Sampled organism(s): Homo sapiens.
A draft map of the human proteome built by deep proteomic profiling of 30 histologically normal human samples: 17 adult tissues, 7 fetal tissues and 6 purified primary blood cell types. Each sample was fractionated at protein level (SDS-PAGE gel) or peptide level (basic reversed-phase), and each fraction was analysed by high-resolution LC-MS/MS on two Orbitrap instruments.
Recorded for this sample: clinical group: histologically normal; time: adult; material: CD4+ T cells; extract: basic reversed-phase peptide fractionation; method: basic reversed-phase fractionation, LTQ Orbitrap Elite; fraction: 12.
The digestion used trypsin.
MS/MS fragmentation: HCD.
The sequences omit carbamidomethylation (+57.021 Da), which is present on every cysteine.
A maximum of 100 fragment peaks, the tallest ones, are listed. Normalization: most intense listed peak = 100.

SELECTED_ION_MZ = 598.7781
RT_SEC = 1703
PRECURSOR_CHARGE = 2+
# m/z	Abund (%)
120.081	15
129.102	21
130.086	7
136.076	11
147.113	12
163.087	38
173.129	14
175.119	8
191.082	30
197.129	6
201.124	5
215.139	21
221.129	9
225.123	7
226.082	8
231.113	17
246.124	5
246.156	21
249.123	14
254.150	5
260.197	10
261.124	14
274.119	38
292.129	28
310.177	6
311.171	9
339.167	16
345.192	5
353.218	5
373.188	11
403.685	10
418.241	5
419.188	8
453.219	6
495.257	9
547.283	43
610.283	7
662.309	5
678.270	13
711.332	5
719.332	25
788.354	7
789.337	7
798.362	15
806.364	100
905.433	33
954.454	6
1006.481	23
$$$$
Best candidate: [Carbamyl]-FTVSGDERDK (confidence 90%)
Chemical formula: C49H77N15O20; Precursor mass error: -4.4 ppm; Matched intensity: 65%; Protein's organism: Homo sapiens; Precursor neutral mass: 1195.542 Da; Order not fixed by the main ion series: R8-D9
Fragment matches: y1 +K 147.11, y3 +RD 418.24, y4 +E 547.28, y5 +D 662.31, y6 +G 719.33, y7 +S 806.36, y7 2+ 403.69, y8 +V 905.43, y8 2+ 453.22, y9 +T 1006.48, b1 +[Carbamyl]-F 191.08, b2 +T 292.13, y1-H2O 129.10, y1-NH3 130.09, y7-H2O 788.35, y7-NH3 789.34, b2-H2O 274.12, b3-H2O 373.19, a1 163.09, int. TV-CO 173.13, int. TV 201.12, immonium F 120.08